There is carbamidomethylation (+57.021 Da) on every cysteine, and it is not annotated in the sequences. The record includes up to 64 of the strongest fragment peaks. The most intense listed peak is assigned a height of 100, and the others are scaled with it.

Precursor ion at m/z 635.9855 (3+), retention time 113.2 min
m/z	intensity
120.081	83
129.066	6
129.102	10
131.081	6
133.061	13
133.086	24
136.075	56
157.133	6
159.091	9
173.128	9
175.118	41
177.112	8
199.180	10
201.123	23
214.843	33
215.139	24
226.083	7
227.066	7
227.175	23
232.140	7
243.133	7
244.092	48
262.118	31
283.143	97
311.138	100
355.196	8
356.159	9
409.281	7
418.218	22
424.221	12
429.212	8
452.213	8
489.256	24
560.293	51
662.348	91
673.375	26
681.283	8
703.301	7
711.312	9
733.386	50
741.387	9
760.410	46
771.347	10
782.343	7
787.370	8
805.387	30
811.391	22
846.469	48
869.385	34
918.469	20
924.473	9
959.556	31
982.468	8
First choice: DQVNPGSLILSAEM[Oxidation]M[Oxidation]LR - 0.90
Modifications: oxidation on M14 and oxidation on M15 | Monoisotopic mass: 1904.9336 Da | Error: +0.6 ppm | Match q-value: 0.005 | Neutral mass: 1904.935 Da | Residues the ladder does not order: D1-Q2, V3-L8, E13-L16
Fragment ions:
175.118 → y1
226.083 → b2-H2O
227.066 → b2-NH3
244.092 → b2
356.159 → y5(2+)
681.283 → b7-NH3
711.312 → y5
782.343 → y6
805.387 → y7-CH4SO
811.391 → b8
869.385 → y7
918.469 → y8-CH4SO
924.473 → b9
982.468 → y8

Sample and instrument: Peptides were generated by digestion with trypsin. Acquisition was done on Q Exactive HF.